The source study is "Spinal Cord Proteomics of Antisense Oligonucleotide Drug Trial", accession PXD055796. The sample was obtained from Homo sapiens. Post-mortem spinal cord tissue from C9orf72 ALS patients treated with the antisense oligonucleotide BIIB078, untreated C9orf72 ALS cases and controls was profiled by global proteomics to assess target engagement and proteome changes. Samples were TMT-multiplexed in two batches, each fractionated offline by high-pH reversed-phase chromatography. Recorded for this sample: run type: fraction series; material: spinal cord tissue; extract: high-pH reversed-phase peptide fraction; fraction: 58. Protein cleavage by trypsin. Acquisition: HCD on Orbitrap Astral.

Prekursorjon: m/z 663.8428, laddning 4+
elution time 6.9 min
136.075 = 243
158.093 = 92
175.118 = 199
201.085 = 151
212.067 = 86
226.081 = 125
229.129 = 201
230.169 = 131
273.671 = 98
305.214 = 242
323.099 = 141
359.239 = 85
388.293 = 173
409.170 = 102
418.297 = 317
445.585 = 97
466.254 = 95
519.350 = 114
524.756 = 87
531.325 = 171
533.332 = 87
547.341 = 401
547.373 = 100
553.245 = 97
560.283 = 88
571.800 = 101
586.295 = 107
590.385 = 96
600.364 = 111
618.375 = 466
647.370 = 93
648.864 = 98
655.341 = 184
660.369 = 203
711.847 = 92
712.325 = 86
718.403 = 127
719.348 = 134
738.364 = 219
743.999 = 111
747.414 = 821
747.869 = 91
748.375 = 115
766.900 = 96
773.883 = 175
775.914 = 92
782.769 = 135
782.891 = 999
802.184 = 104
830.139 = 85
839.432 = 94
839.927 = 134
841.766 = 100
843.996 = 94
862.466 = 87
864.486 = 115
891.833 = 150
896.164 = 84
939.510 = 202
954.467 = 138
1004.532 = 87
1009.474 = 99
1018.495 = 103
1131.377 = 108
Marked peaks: 782.89 (y14++); 747.41 (b4); 618.38 (b3); 547.34 (b2); 418.30 (b1); 136.08 (immonium Y); 305.21 (intact tag); 738.36 (y13-H2O++); 660.37 (y6); 229.13 (y2-NH3); 175.12 (y1); 773.88 (y14-H2O++); 531.33 (y5); 201.09 (int(EA)); 839.93 (b12++ 13C); 519.35 (a2); 600.36 (b3-H2O); 1009.47 (y18-NH3++); 590.39 (a3); 766.90 (b11-NH3++); 839.43 (b12++); 158.09 (y1-NH3); 711.85 (y12++); 359.24 (y3)
Match: (tmtpro)-LEAENNLAAYRQEADEATLAR (almost certain)
PTMs: a TMTpro tag on the N-terminus; Monoisotopic mass: 2651.3476 Da; Precursor mass error: -2.1 ppm; Matched intensity: 57%; Bond coverage: 11 of 20; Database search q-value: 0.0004; Protein's organism: Homo sapiens; Observed mass: 2651.342 Da; Order not shown by the fragments: N5-L7, Y10-Q12, E13-D15, A17-T18, L19-A20